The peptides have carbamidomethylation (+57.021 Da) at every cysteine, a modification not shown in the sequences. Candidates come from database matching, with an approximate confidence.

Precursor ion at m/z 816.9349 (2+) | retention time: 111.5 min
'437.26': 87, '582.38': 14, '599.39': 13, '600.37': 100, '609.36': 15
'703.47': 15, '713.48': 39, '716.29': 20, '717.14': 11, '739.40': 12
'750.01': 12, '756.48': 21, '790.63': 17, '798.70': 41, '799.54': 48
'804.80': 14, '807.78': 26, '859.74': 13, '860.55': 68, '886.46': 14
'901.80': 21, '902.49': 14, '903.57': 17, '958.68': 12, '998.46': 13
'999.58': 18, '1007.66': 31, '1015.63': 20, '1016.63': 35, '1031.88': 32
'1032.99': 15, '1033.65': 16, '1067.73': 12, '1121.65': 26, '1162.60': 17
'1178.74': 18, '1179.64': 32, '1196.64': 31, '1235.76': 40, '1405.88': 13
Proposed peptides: {"LNGLNNFFIYPGQK[Label:13C(6)15N(2)]": "99%"}
Mods: a heavy SILAC label on K14
Chemical formula: C71[13C]6H113N17[15N]2O20
Precursor error: +0.1 ppm
Matched intensity: 63%
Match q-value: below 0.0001
Order not fixed by the main ion series: L1-N2, G3-L4, P11-K14
Matched peaks:
437.26 y4
582.38 y5-H2O
600.37 y5
609.36 b6-NH3
703.47 y12(2+)
713.48 y6
756.48 b7-NH3
860.55 y7
902.49 b8-H2O
903.57 b8-NH3
1007.66 y8
1015.63 b9-H2O
1016.63 b9-NH3
1033.65 b9
1121.65 y9
1178.74 b10-H2O
1179.64 b10-NH3
1196.64 b10
1235.76 y10
1405.88 y12

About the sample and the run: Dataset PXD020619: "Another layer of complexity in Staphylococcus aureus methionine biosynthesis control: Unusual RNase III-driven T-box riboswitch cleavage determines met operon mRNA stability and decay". Species sampled: Staphylococcus aureus subsp. aureus str. Newman. The sample was digested using trypsin. MS/MS fragmentation: CID. MS2 resolution: low (0.5 m/z tolerance).